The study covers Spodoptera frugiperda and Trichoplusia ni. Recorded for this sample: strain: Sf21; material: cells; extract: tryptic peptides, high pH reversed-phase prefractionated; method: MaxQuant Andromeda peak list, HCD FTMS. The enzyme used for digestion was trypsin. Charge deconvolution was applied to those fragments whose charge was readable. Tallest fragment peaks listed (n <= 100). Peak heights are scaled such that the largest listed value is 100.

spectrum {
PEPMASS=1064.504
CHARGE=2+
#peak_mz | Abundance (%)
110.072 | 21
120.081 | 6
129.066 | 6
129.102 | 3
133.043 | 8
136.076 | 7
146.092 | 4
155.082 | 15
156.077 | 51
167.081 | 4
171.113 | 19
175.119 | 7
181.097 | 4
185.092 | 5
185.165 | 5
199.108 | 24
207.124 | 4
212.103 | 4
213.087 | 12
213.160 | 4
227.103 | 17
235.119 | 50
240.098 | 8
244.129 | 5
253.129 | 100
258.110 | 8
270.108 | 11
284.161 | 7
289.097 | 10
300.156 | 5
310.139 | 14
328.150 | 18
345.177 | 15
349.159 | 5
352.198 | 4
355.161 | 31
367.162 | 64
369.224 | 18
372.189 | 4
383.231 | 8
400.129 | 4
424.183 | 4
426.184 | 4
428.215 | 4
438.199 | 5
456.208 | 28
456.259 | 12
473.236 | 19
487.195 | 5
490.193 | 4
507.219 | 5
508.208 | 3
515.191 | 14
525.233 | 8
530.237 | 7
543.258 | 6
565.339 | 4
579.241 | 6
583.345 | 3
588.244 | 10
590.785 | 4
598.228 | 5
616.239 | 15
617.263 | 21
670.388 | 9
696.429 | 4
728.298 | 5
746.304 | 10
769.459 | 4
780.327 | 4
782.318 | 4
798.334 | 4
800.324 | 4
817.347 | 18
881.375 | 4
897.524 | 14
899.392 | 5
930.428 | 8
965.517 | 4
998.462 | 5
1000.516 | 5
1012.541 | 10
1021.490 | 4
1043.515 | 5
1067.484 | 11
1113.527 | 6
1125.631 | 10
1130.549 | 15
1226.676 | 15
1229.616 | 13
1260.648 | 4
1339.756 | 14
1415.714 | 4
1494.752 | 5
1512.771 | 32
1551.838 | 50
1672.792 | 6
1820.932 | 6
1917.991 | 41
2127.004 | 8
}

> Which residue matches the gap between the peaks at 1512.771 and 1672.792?
With a residue mass of 160.031, cysteine (C) with carbamidomethylation matches the gap of 160.021.

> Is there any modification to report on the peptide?
Yes (carbamidomethylation on C5).

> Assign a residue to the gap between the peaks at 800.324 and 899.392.
A residue mass of 99.068, that of valine (V), matches the observed gap of 99.068.

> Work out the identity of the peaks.
156.077 y1 +H
253.129 y2 +P
530.237 y4 +YN
617.263 y5 +S
746.304 y6 +E
817.347 y7 +A
930.428 y8 +L
1043.515 y9 +L
1130.549 y10 +S
1229.616 y11 +V
1415.714 y13 +SV
1512.771 y14 +P
1672.792 y15 +C[Carbamidomethyl]
199.108 b2 +TP
328.150 b3 +E
456.208 b4 +Q
616.239 b5 +C[Carbamidomethyl]
800.324 b7 +PS
899.392 b8 +V
998.462 b9 +V
235.119 y2-H2O
349.159 y3-H2O
728.298 y6-H2O
1113.527 y10-NH3
181.097 b2-H2O
310.139 b3-H2O
438.199 b4-H2O
598.228 b5-H2O
782.318 b7-H2O
881.375 b8-H2O
1067.484 b10-H2O
171.113 a2
300.156 a3
428.215 a4
588.244 a5
167.081 internal-PS-H2O
185.092 internal-PS
212.103 internal-NP
227.103 internal-PE
240.098 internal-EQ-H2O
258.110 internal-EQ
284.161 internal-PSV
289.097 internal-QC[Carbamidomethyl]
355.161 internal-PEQ
383.231 internal-PSVV
515.191 internal-PEQC[Carbamidomethyl]
583.345 internal-PSVVSL
110.072 H immonium
133.043 C(cam) immonium
136.076 Y immonium

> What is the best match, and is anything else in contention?
TPEQC[Carbamidomethyl]PSVVSLLAESYNPH (very strong, 99%)

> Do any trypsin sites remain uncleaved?
Zero missed sites.